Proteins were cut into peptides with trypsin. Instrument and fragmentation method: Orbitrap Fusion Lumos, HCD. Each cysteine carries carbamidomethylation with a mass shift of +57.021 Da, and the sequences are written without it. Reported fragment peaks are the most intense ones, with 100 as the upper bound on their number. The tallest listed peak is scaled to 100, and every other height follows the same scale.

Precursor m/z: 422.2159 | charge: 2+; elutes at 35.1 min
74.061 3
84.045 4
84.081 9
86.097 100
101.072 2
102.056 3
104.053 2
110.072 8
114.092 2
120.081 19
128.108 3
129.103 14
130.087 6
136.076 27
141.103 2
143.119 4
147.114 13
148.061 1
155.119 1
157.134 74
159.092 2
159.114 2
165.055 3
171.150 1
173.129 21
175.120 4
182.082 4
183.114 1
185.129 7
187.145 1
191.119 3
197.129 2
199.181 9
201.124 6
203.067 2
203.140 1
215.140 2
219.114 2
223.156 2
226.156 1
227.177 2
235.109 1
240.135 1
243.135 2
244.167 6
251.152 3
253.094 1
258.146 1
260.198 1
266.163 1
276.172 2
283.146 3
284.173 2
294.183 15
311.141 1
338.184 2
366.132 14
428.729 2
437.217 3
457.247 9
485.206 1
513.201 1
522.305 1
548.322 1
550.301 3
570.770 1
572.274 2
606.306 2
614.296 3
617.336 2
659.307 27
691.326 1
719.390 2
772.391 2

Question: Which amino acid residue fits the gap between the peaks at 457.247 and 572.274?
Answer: That is a gap of 115.027, so it matches aspartate (D) (residue mass 115.027).

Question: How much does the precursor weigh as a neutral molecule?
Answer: 842.417 Da = 2 × (m/z − 1.00728).

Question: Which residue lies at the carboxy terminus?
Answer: K = lysine.

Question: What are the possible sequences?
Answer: {"AISDYFK": 0.99}

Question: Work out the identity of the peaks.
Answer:
Imm-K-NH3: 84.08
Imm-L/I: 86.10
Imm-F: 120.08
y1-H2O: 129.10
y1-NH3: 130.09
Imm-Y: 136.08
y1: 147.11
a2: 157.13
int(IS-CO): 173.13
int(IS-H2O): 183.11
b2: 185.13
int(IS): 201.12
int(SD): 203.07
a3: 244.17
y2-H2O: 276.17
int(YF-CO): 283.15
y2: 294.18
int(YF): 311.14
int(SDY): 366.13
y3: 457.25
int(SDYF): 513.20
y4: 572.27
y5: 659.31
y6: 772.39

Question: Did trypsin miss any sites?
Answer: No site was missed.

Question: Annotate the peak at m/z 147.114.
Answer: m/z 147.114 is assigned as y1, that is, the last residue (K), charge 1+.

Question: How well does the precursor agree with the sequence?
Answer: m/z calculated: 422.2160. Resulting error: -0.2 ppm.